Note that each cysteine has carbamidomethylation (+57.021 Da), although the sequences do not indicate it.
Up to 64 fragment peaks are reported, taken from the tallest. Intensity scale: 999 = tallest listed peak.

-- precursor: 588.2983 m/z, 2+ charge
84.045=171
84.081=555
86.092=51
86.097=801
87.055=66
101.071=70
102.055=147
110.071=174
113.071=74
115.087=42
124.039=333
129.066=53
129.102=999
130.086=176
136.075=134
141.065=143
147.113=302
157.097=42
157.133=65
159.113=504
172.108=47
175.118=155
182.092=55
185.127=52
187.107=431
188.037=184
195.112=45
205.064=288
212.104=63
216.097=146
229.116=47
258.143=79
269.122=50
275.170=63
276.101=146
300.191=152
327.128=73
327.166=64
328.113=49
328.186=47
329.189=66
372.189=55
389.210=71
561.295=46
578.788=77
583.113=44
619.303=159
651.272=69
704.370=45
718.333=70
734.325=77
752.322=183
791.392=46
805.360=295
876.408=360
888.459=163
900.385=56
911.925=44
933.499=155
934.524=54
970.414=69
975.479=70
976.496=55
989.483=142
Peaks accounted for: 129.102 = y1-H2O | 86.097 = imm. L/I | 84.081 = imm. K-NH3 | 159.113 = a2 | 187.107 = b2 | 876.408 = y8 | 147.113 = y1 | 805.360 = y7 | 130.086 = y1-NH3 | 84.045 = imm. E-H2O | 619.303 = y5 | 300.191 = b3 | 102.055 = imm. E | 989.483 = y9 | 258.143 = y2-NH3 | 734.325 = y6 | 389.210 = y3 | 101.071 = imm. Q | 87.055 = imm. N | 275.170 = y2 | 372.189 = y3-NH3
Peptide candidates:
  SVIAADTENQK | high, 99%
Mods: none
Calculated monoisotopic mass: 1174.5830 Da
Error: -0.8 ppm
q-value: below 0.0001
Species: Mytilus edulis
Observed mass: 1174.582 Da
Order not fixed by the main ion series: S1-V2, T7-E8

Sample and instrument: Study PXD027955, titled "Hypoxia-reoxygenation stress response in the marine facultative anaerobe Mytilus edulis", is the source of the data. The analysed material came from Mytilus edulis. Sample details: material: digestive gland mitochondria; extract: phosphoprotein enrichment; treatment: normoxic control. Protein cleavage by trypsin. Instrument = Q Exactive.